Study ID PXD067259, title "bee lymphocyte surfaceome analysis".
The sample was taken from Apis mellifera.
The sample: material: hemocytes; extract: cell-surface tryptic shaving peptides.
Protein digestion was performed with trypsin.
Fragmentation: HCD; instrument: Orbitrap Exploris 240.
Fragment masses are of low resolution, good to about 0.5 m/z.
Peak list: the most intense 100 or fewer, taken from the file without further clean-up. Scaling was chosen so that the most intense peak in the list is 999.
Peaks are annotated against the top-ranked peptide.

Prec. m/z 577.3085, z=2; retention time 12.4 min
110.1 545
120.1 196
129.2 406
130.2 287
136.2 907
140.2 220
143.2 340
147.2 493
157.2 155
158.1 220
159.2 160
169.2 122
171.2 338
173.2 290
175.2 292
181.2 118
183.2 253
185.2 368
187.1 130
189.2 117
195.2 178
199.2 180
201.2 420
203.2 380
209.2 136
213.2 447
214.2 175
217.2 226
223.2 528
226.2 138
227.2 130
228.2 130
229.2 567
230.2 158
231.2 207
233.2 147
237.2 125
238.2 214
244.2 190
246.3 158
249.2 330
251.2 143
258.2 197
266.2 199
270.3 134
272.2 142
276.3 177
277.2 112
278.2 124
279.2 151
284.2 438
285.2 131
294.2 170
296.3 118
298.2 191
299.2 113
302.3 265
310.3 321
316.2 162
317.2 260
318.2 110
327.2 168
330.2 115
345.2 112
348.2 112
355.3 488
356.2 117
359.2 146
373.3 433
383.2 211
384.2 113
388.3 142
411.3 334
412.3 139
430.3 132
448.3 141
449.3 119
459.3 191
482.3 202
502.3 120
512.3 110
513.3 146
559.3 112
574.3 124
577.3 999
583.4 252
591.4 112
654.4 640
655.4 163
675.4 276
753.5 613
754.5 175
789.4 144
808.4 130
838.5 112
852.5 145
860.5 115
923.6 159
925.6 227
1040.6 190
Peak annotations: 129.2 -> y1-H2O | 136.2 -> immonium Y | 147.2 -> y1 | 203.2 -> a2 | 213.2 -> b2-H2O | 231.2 -> b2 | 284.2 -> b3-H2O | 302.3 -> b3 | 310.3 -> y2 | 373.3 -> a4 | 383.2 -> b4-H2O | 411.3 -> y3 | 482.3 -> y4 | 583.4 -> y5 | 654.4 -> y6 | 655.4 -> y6 13C | 753.5 -> y7 | 754.5 -> y7 13C | 852.5 -> y8 | 923.6 -> y9
Proposed peptide: ETAVVATATYK
P(correct): 99%
Modified residues: none; Elemental formula: C51H84N12O18; Precursor error: -0.2 ppm; Bonds covered: 9 of 10; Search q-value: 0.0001; Protein match: alpha-glucosidase (552381, A0A7M7RD50); Residues: 19-29; Neutral mass: 1152.602 Da; Residues the ladder does not order: E1-T2